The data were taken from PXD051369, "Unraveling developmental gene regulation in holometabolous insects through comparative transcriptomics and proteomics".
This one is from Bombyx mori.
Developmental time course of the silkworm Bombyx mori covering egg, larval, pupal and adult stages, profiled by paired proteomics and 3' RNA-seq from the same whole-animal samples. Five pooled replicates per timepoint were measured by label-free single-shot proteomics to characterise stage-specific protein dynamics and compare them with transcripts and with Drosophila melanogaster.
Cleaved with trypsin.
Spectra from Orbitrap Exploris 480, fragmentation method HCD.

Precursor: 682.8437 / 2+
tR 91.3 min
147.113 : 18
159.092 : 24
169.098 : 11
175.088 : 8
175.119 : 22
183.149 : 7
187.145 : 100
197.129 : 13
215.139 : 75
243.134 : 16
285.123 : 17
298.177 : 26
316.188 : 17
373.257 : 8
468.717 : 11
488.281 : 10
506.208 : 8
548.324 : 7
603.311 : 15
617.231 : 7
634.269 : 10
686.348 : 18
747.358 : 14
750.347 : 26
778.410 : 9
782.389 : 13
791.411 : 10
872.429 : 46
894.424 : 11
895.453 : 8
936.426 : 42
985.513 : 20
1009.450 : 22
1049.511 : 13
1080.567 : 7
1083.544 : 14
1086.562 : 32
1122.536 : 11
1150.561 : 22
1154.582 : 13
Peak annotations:
159.092,immonium W
175.119,y1
187.145,a2
197.129,b2-18
215.139,b2
298.177,b3-18
316.188,b3
373.257,y3
468.717,y7^2
488.281,y4
603.311,y5
686.348,y6-64
750.347,y6
872.429,y7-64
936.426,y7
985.513,y8-64
1049.511,y8
1086.562,y9-64
1150.561,y9
Peptide: TLTLWM(ox)DDVVR
Assignment confidence: 90%
Competing matches: none close
Modifications: oxidation on M6; Formula: C60H97N15O19S; Calculated mass: 1363.6806 Da; Mass error: -5.7 ppm; Intensity explained: 69%; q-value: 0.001; Observed mass: 1363.673 Da; Order taken from the database: T1-L2